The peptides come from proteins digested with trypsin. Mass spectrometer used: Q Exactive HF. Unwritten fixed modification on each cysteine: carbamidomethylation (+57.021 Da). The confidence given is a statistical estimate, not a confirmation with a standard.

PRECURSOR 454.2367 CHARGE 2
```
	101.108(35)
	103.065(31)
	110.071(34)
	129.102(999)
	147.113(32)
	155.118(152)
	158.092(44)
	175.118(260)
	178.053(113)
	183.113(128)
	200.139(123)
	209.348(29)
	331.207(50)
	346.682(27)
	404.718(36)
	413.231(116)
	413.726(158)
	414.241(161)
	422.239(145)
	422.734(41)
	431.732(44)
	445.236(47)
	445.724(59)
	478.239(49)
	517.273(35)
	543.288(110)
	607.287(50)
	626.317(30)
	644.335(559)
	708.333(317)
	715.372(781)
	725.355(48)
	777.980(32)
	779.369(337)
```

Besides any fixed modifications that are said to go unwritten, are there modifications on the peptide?
Yes; oxidation on M5.

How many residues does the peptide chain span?
Its length is 8 residues.

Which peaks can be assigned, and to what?
a1	101.11
y1-NH3	158.09
y1	175.12
b2-NH3	183.11
b2	200.14
y3	331.21
y4-CH4SO	414.24
prec-CH4SO(2+)	422.24
prec-H2O(2+)	445.24
prec-NH3(2+)	445.72
y4	478.24
y5-CH4SO	543.29
y5	607.29
y6-CH4SO	644.34
y6	708.33
y7-CH4SO	715.37
y7	779.37

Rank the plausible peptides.
1) KATEM(+15.99)GVR (confidence 99%)

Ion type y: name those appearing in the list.
y1, y3, y4, y5, y6 and y7.